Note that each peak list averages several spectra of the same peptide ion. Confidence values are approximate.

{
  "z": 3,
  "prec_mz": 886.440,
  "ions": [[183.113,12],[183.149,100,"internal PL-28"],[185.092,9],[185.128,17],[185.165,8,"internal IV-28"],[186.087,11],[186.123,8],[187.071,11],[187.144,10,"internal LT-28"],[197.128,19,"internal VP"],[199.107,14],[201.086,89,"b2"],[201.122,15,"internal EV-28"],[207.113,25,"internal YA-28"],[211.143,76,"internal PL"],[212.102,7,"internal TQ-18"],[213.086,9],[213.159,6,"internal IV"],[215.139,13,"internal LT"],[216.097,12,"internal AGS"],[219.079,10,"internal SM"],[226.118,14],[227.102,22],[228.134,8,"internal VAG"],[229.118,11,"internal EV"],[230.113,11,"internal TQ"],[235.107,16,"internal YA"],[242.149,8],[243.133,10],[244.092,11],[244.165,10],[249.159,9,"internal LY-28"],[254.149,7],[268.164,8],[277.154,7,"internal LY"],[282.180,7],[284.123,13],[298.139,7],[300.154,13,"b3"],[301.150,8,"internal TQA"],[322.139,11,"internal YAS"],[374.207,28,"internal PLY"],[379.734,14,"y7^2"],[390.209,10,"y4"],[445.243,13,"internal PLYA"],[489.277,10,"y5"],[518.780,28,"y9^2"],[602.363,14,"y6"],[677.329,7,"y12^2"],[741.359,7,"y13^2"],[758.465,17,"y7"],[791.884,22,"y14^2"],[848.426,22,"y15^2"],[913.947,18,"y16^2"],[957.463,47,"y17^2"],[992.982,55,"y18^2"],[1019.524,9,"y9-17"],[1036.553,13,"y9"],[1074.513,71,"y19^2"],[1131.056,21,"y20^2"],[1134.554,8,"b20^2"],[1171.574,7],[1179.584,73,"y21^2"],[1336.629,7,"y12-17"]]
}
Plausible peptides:
1. AEVPLYASMLTQAMDYDRIVAGSR	99%
Mods: none; Molecular formula: C115H185N31O37S2; Monoisotopic mass: 2656.2989 Da; Explained intensity: 82%; Bonds covered: 16 of 23; Order not fixed by the main ion series: A1-E2, A13-D15, Y16-D17, A21-R24

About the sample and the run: organism=Escherichia coli. Which fragmentation method? HCD.